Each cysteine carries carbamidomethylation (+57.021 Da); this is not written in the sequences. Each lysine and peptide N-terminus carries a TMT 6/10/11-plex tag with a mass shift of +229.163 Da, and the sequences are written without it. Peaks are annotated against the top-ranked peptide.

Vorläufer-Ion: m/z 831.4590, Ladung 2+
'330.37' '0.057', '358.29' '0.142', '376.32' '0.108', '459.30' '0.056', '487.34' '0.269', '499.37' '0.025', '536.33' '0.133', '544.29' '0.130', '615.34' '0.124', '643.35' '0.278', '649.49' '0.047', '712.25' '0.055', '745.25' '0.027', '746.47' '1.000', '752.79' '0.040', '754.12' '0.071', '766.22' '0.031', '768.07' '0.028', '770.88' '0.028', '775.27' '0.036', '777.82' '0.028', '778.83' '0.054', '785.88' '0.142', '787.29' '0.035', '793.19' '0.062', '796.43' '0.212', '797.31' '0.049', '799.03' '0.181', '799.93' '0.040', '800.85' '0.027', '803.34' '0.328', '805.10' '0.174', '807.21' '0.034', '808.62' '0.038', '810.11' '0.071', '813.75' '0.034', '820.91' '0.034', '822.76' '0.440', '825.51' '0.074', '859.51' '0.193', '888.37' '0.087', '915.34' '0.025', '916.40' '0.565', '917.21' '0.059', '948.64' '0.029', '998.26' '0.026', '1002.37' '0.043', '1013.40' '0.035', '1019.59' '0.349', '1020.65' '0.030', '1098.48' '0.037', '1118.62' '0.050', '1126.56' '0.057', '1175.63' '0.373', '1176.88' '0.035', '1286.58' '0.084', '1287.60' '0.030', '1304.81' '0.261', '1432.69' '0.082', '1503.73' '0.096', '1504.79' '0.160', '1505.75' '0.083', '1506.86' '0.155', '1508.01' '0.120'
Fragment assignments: 376.32 (y1), 536.33 (y2), 649.49 (y3), 746.47 (y4), 859.51 (y5), 1019.59 (y6), 1118.62 (y7), 1175.63 (y8), 1304.81 (y9), 487.34 (b2), 544.29 (b3), 643.35 (b4), 803.34 (b5), 916.40 (b6), 1013.40 (b7), 1126.56 (b8), 1286.58 (b9), 330.37 (a1), 459.30 (a2), 615.34 (a4), 358.29 (b1 or y1-18), 822.76 (precursor-18(2+)), 917.21 (b6 13C), 1020.65 (y6 13C)
Proposed peptide: QEGVCLPLCK
Reliability: very strong
Monoisotopic mass: 1660.9046 Da
Mass error: -0.7 ppm
Share of listed intensity explained: 66%
Bond coverage: 9 of 9
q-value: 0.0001
Measured neutral mass: 1660.903 Da
Stretches of unproven order: none

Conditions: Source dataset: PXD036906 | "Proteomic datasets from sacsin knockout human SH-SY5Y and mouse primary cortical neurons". The sample comes from Mus musculus. Protein cleavage by trypsin. The fragments were produced by CID. Fragments were measured at unit resolution, so match them within 0.5 m/z.